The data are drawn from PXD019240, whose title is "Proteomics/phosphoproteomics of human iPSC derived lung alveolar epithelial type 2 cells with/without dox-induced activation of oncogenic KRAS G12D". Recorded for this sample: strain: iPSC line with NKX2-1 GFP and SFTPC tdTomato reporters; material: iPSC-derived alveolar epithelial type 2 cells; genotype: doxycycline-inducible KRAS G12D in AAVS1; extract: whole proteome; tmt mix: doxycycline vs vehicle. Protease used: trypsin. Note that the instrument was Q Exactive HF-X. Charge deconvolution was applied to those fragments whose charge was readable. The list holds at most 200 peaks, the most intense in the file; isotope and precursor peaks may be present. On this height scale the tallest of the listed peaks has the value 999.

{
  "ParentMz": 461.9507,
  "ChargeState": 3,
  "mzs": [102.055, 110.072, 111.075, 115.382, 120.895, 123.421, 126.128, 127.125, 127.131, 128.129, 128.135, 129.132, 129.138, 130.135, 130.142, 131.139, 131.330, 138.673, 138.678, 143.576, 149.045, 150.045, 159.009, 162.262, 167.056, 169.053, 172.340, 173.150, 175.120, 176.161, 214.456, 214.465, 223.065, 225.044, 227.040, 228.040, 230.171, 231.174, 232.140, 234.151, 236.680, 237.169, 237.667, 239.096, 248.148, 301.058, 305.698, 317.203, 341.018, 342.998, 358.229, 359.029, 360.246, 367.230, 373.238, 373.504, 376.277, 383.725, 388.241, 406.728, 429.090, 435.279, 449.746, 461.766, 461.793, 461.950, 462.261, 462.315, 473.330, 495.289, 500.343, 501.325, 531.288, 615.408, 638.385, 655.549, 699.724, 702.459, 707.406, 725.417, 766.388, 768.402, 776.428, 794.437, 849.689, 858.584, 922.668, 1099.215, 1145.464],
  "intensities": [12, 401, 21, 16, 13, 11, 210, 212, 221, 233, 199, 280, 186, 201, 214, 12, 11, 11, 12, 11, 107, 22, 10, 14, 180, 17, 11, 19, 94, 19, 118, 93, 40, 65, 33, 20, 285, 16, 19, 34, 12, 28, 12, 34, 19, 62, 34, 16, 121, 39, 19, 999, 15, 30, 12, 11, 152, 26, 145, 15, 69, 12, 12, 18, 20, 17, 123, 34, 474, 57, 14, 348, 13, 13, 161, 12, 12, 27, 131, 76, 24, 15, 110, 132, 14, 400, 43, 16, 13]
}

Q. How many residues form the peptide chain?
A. Its length is 9 residues.

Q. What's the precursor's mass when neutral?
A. 1382.830 Da, found by subtracting 1.00728 from the m/z and multiplying the difference by 3.

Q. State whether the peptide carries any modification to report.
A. Yes, the peptide is modified: a TMT 6/10/11-plex tag on the N-terminus and a TMT 6/10/11-plex tag on K9.

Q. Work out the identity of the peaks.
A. 376.277 is y(1); 473.330 is y(2); 237.169 is y(2)++; 317.203 is b(1); 388.241 is b(2); 501.325 is b(3); 638.385 is b(4); 725.417 is b(5); 406.728 is b(6)++; 707.406 is b(5)-H2O; 794.437 is b(6)-H2O; 360.246 is a(2); 461.950 is prec+++; 110.072 is immonium H; 230.171 is tag ion; 126.128 is tag reporter; 127.125 is tag reporter; 127.131 is tag reporter; 128.129 is tag reporter; 128.135 is tag reporter; 129.132 is tag reporter; 129.138 is tag reporter; 130.135 is tag reporter; 130.142 is tag reporter; 131.139 is tag reporter; 111.075 is immonium H isotope; 231.174 is tag ion isotope

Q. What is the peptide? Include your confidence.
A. (+229.16)-SALHSSVPK(+229.16)
Conf.: almost certain, 99%
Competing matches: none